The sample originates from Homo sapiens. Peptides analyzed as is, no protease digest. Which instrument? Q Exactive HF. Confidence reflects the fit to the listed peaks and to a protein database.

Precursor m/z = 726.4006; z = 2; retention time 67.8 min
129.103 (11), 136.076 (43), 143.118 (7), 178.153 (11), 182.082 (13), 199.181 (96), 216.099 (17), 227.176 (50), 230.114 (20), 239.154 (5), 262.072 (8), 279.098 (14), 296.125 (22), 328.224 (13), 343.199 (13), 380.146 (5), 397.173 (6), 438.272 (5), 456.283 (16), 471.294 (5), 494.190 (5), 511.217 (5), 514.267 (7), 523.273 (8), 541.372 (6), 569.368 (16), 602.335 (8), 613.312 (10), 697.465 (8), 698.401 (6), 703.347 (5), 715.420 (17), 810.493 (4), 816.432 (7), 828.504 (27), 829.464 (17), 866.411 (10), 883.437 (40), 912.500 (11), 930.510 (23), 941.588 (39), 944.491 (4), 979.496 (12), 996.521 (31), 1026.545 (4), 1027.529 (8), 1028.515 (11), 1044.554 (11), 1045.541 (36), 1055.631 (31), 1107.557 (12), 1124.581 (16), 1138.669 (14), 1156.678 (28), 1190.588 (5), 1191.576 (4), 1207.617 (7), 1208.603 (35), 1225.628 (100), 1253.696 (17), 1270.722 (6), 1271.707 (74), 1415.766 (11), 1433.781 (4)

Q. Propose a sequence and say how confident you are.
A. LITQLKMLNTNY
Match probability: 0.99

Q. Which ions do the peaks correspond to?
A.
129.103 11 ?
136.076 43 Y immonium
143.118 7 ?
178.153 11 ?
182.082 13 y1
199.181 96 a2
216.099 17 internal NT
227.176 50 b2
230.114 20 internal TQ
239.154 5 ?
262.072 8 ?
279.098 14 y2-NH3
296.125 22 y2
328.224 13 b3
343.199 13 internal ITQ
380.146 5 y3-NH3
397.173 6 y3
438.272 5 b4-H2O
456.283 16 b4
471.294 5 b8++
494.190 5 y4-NH3
511.217 5 y4
514.267 7 ?
523.273 8 ?
541.372 6 a5
569.368 16 b5
602.335 8 ?
613.312 10 y10++
697.465 8 b6
698.401 6 ?
703.347 5 ?
715.420 17 ?
810.493 4 b7-H2O
816.432 7 ?
828.504 27 b7
829.464 17 ?
866.411 10 y7-NH3
883.437 40 y7
912.500 11 ?
930.510 23 ?
941.588 39 b8
944.491 4 ?
979.496 12 y8-NH3
996.521 31 y8
1026.545 4 ?
1027.529 8 ?
1028.515 11 ?
1044.554 11 ?
1045.541 36 ?
1055.631 31 b9
1107.557 12 y9-NH3
1124.581 16 y9
1138.669 14 b10-H2O
1156.678 28 b10
1190.588 5 ?
1191.576 4 ?
1207.617 7 y10-H2O
1208.603 35 y10-NH3
1225.628 100 y10
1253.696 17 b11-NH3
1270.722 6 b11
1271.707 74 ?
1415.766 11 ?
1433.781 4 ?

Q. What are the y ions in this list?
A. y1, y2, y3, y4, y7, y8, y9 and y10.